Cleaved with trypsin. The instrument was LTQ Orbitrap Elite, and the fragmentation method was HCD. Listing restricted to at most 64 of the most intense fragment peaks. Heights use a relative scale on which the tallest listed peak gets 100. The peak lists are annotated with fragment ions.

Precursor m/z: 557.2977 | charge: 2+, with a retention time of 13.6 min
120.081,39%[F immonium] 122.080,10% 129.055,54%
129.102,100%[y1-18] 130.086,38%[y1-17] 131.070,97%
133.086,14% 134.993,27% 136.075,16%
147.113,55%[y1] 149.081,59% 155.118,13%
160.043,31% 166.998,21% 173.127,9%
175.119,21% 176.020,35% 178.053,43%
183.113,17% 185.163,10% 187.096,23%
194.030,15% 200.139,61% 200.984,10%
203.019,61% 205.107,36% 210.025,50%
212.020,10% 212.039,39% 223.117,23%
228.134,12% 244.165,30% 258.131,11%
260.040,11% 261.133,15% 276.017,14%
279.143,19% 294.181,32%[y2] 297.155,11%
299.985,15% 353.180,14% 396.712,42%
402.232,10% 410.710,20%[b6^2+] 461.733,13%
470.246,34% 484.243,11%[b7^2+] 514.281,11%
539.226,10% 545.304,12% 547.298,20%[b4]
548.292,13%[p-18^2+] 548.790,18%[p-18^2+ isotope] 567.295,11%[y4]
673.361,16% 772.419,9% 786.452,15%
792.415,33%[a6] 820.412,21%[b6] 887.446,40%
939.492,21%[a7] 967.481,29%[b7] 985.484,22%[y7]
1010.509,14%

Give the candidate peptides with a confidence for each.
KFRDC(+57.02)LFK
Conf.: good
Alternative assignments: none

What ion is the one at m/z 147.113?
m/z 147.113: y1, the last residue (K), charge 1+.